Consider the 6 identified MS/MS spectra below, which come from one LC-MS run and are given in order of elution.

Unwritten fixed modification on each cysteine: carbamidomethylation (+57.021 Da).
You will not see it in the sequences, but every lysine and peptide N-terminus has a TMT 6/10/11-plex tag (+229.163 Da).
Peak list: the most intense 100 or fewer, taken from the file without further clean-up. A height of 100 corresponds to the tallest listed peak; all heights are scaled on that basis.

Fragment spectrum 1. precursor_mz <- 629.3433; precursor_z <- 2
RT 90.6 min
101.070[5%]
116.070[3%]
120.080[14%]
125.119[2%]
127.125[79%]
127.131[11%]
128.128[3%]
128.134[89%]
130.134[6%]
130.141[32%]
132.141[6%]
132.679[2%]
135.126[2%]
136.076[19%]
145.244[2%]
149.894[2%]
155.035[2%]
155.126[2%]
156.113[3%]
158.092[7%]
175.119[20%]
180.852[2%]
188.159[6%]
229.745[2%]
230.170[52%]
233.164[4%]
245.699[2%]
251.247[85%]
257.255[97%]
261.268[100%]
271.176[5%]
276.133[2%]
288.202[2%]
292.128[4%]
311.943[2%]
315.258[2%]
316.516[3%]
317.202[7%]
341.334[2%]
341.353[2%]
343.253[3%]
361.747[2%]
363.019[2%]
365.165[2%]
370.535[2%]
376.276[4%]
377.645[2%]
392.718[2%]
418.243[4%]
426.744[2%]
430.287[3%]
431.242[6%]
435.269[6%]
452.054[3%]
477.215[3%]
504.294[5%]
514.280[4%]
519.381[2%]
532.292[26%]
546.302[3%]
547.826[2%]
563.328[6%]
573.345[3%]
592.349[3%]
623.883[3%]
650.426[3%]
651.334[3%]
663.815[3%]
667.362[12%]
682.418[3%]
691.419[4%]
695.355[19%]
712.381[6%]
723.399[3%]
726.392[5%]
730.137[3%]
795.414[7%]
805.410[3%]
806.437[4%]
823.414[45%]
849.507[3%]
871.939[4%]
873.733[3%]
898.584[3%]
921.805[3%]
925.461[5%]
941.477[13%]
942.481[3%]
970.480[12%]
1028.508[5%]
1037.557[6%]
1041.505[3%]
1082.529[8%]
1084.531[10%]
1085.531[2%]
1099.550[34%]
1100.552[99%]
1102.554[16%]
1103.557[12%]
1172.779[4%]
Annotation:
175.119  y1 +R
288.202  y2 +I
435.269  y3 +F
563.328  y4 +Q
726.392  y5 +Y
941.477  y7 +NT
317.202  b1 +S
431.242  b2 +N
532.292  b3 +T
695.355  b4 +Y
823.414  b5 +Q
970.480  b6 +F
158.092  y1-NH3
271.176  y2-NH3
418.243  y3-NH3
546.302  y4-NH3
514.280  b3-H2O
805.410  b5-H2O
504.294  a3
667.362  a4
795.414  a5
942.481  a6
101.070  imm Q
120.080  imm F
136.076  imm Y
230.170  whole tag
127.125  tag reporter
127.131  tag reporter
128.128  tag reporter
128.134  tag reporter
130.134  tag reporter
130.141  tag reporter
Putative peptide: SNTYQFIR - confident, 99%
Mods: only the fixed ones

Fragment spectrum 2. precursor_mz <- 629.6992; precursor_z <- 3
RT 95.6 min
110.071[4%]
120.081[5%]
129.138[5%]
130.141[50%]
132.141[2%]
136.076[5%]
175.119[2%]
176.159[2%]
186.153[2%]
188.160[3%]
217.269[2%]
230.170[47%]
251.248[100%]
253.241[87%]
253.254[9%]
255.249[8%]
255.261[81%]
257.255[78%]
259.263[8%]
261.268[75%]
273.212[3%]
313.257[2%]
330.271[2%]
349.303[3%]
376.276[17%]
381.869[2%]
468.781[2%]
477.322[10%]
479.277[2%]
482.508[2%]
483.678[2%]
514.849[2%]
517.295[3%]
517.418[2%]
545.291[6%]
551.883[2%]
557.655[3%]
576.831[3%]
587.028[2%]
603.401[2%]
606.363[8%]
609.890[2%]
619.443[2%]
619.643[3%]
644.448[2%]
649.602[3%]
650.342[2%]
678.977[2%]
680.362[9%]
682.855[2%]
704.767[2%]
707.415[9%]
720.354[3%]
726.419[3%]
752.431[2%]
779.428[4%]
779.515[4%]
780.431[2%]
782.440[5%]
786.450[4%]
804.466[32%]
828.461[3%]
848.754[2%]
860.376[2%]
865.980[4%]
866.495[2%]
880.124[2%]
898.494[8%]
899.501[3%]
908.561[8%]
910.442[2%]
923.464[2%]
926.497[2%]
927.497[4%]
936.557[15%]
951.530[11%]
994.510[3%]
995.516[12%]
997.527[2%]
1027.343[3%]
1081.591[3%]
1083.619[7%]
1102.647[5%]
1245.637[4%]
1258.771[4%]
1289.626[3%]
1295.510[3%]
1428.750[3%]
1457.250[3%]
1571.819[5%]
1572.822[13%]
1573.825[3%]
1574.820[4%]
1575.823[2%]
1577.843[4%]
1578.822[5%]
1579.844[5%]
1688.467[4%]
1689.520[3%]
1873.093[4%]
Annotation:
376.276  y1 +K
477.322  y2 +T
606.363  y3 +E
707.415  y4 +T
804.466  y5 +P
951.530  y6 +F
644.448  b2 +GK
936.557  b4 +YE
468.781  b4(2+)
1083.619  b5 +F
786.450  y5-H2O
779.515  a3
908.561  a4
120.081  imm F
136.076  imm Y
230.170  whole tag
129.138  tag reporter
130.141  tag reporter
Putative peptide: GKYEFPTETK - probable, 90%
Mods: only the fixed ones

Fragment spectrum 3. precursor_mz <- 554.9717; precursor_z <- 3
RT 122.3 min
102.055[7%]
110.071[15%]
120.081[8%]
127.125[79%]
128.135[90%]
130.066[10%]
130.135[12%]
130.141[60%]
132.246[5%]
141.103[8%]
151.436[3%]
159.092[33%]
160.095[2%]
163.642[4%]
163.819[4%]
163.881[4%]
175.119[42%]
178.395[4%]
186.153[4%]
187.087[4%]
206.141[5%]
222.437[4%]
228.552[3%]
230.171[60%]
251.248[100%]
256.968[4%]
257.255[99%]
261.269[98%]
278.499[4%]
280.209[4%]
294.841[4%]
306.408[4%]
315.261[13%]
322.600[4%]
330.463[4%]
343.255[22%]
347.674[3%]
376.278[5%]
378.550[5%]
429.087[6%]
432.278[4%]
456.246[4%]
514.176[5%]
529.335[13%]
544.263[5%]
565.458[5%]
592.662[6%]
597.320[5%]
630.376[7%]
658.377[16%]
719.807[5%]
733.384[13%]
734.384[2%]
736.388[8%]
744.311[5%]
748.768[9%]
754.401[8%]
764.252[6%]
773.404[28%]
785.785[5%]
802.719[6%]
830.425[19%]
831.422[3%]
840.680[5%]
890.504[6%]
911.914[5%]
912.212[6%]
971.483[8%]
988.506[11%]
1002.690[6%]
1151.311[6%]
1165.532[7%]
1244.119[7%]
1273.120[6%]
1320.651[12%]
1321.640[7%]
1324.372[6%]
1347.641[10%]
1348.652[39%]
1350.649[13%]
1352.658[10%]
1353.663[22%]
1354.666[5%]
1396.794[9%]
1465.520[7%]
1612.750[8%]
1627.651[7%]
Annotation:
175.119  y1 +R
890.504  y5
1320.651  y8 +WED
343.255  b1 +L
529.335  b2 +W
658.377  b3 +E
773.404  b4 +D
830.425  b5 +G
988.506  y6-NH3
736.388  b8-NH3(2+)
315.261  a1
630.376  a3
102.055  imm E
159.092  imm W
230.171  whole tag
127.125  tag reporter
128.135  tag reporter
130.135  tag reporter
130.141  tag reporter
160.095  imm W M+1
831.422  b5 M+1
Putative peptide: LWEDGWKDR - confident, 99%
Mods: only the fixed ones

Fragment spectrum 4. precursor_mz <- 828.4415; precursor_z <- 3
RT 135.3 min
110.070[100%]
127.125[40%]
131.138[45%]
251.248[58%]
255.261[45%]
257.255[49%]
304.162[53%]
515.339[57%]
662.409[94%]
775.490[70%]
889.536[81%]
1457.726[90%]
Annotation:
304.162  y2 +ER
1457.726  y13
515.339  b3 +ATL
662.409  b4 +F
775.490  b5 +I
889.536  b6 +N
110.070  imm H
127.125  tag reporter
131.138  tag reporter
Putative peptide: ATLFINHPNTGEILVNTDER - probable, 90%
Mods: only the fixed ones

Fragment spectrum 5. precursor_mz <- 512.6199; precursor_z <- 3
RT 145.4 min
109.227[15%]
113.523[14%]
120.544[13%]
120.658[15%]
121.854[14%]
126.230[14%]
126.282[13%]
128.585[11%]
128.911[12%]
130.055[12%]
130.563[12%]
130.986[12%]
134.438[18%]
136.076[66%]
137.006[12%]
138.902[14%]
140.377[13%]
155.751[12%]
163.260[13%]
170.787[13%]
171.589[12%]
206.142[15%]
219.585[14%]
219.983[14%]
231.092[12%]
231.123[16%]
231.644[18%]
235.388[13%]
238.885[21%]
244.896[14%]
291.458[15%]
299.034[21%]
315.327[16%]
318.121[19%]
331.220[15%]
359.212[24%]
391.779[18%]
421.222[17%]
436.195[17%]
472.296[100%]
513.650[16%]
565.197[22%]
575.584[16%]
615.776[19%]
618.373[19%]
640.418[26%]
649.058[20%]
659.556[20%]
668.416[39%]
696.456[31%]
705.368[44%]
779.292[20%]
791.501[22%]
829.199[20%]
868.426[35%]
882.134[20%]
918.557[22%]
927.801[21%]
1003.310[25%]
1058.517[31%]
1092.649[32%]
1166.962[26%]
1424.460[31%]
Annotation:
436.195  y3 +TCR
705.368  y6 +GVL
868.426  y7 +Y
359.212  b1 +E
472.296  b2 +I
668.416  b4 +PV
318.121  y2-NH3
331.220  a1
640.418  a4
136.076  imm Y
Putative peptide: EIPVYGVLTCR - confident, 99%
Mods: only the fixed ones

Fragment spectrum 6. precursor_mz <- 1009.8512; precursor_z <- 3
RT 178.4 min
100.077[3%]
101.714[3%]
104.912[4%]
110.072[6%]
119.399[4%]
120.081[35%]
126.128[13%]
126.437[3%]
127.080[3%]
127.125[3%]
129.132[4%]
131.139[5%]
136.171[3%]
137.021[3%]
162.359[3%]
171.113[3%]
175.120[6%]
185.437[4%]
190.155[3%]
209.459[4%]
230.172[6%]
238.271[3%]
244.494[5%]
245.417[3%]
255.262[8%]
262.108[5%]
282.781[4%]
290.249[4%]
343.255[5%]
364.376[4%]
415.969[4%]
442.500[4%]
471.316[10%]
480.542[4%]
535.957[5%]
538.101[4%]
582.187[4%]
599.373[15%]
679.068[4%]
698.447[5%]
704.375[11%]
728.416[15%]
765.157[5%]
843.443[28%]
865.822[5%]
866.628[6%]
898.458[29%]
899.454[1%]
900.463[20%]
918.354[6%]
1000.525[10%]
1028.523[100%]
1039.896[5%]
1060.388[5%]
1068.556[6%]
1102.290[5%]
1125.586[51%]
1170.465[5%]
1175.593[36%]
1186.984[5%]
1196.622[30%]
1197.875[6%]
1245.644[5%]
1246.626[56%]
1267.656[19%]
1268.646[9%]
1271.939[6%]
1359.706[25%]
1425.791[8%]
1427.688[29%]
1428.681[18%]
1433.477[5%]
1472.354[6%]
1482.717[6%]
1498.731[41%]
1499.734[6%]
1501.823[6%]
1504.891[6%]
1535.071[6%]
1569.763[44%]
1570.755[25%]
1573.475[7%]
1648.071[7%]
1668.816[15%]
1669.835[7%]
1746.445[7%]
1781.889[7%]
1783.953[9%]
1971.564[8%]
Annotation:
175.120  y1 +R
704.375  y6
898.458  y8 +GH
1068.556  y10 +GI
1125.586  y11 +G
1196.622  y12 +A
1267.656  y13 +A
1427.688  y14 +C
1498.731  y15 +A
1569.763  y16 +A
1000.525  y20(2+)
343.255  b1 +L
471.316  b2 +Q
599.373  b3 +Q
728.416  b4 +E
843.443  b5 +D
900.463  b6 +G
1028.523  b7 +Q
1175.593  b8 +F
1246.626  b9 +A
1359.706  b10 +L
171.113  VA internal
110.072  imm H
120.081  imm F
230.172  whole tag
126.128  tag reporter
127.125  tag reporter
129.132  tag reporter
131.139  tag reporter
899.454  y8 M+1
1428.681  y14 M+1
1499.734  y15 M+1
1570.755  y16 M+1
Putative peptide: LQQEDGQFALVAACAAGGIGHGMLVER - confident, 99%
Mods: only the fixed ones

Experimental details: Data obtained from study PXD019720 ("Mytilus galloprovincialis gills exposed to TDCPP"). Source organism: Mytilus galloprovincialis. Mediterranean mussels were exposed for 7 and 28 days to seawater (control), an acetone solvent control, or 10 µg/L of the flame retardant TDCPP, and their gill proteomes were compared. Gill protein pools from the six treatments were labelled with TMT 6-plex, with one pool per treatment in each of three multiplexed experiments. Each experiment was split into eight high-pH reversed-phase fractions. Sample details: run type: fraction series; material: gills; mixed conditions: control, solvent control (acetone) and TDCPP 10 µg/L at 7 and 28 days; extract: high pH reversed-phase peptide fraction; fraction: fraction 5. The protease here was trypsin. Data were collected on LTQ Orbitrap Elite.